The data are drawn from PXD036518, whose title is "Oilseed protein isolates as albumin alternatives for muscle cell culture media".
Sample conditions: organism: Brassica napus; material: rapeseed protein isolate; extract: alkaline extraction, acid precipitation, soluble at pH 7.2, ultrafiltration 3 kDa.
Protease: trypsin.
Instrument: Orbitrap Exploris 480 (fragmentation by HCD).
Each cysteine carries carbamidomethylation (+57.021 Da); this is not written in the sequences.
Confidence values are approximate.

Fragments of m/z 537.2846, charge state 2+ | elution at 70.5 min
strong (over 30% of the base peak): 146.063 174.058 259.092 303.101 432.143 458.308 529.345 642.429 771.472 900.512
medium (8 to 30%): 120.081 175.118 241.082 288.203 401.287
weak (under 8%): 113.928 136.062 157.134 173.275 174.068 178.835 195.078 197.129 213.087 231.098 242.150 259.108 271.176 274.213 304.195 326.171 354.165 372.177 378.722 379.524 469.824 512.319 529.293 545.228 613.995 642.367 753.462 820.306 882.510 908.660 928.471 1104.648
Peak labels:
a1	146.063
b1	174.058
y1	175.118
int. EE-CO	231.098
int. EE-H2O	241.082
int. LAG	242.150
int. EE	259.092
y2-NH3	271.176
y2	288.203
b2	303.101
int. EEL-H2O	354.165
int. EEL	372.177
y3	401.287
b3	432.143
y4	458.308
y5-NH3	512.319
y5	529.345
b4	545.228
y6	642.429
y7-H2O	753.462
y7	771.472
y8-H2O	882.510
y8	900.512
Sequence: (ac)-MEELAGLLR
Certainty: near certain
Mods: acetylation on the N-terminus | Theoretical neutral mass: 1072.5587 Da | Mass error: -3.8 ppm | Explained intensity: 90% | Bond coverage: 8 of 8 | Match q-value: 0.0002